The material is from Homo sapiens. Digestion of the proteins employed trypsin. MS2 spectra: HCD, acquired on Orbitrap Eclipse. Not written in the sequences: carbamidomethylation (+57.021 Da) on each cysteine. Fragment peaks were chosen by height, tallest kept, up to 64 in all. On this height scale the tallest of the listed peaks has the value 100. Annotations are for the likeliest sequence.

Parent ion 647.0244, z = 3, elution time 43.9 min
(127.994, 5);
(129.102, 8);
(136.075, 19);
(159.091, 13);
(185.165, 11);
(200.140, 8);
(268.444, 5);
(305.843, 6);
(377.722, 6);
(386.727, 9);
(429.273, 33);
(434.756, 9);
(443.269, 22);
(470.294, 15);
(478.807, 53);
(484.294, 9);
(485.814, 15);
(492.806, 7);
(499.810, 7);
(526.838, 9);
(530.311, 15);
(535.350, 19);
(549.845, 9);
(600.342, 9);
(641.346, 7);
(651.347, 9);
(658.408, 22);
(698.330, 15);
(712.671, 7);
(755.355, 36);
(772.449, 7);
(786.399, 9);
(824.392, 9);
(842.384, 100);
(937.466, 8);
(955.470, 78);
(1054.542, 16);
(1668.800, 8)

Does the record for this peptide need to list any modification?
No.

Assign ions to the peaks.
698.330 = y6 | 755.355 = y7 | 842.384 = y8 | 955.470 = y9 | 1054.542 = y10 | 641.346 = y12(2+) | 530.311 = b4 | 658.408 = b5 | 772.449 = b6 | 386.727 = b6(2+) | 443.269 = b7(2+) | 492.806 = b8(2+) | 937.466 = y9-18 | 377.722 = b6-18(2+) | 434.756 = b7-17(2+) | 484.294 = b8-17(2+) | 136.075 = immonium Y

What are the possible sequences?
RPLYKNIVLSGGSTMFR 0.99

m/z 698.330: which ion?
m/z 698.330 is assigned as y6, that is, the last 6 residues (GSTMFR), charge 1+.

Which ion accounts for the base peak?
mz=842.384; ion=y8; description=the last 8 residues (SGGSTMFR), charge 1+

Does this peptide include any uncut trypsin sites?
After K5; 1 in total.

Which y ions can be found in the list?
y6, y7, y8, y9, y10 and y12.